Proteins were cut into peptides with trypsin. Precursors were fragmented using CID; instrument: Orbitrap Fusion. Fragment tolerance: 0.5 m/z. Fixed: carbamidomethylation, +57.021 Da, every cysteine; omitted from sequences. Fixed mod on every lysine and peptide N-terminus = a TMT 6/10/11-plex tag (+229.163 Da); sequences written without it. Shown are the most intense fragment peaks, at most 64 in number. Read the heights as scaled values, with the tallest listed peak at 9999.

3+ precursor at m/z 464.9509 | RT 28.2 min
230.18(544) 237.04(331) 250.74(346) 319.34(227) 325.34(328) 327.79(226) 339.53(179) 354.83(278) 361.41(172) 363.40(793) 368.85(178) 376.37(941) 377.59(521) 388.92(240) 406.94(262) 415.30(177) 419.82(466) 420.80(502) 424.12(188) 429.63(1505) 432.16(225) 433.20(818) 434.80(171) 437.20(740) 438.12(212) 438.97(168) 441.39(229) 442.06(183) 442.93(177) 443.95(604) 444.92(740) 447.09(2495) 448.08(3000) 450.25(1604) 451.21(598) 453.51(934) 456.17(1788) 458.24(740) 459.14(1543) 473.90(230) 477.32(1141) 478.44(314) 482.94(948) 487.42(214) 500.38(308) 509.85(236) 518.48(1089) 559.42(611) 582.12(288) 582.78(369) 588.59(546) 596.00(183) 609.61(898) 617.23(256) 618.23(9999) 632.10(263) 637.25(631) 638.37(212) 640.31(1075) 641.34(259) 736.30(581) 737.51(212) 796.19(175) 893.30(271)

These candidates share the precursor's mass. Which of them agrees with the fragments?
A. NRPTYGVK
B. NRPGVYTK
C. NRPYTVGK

NRPGVYTK, candidate B. Matched b and y fragment ions: 6 for A, 11 for B and 7 for C.

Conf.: 0.99
Matched peaks: 376.37 (y1), 477.32 (y2), 640.31 (y3), 447.09 (y6(2+)), 327.79 (b4(2+)), 450.25 (b6-NH3(2+) or b6-H2O(2+)), 478.44 (y2 iso1), 641.34 (y3 iso1)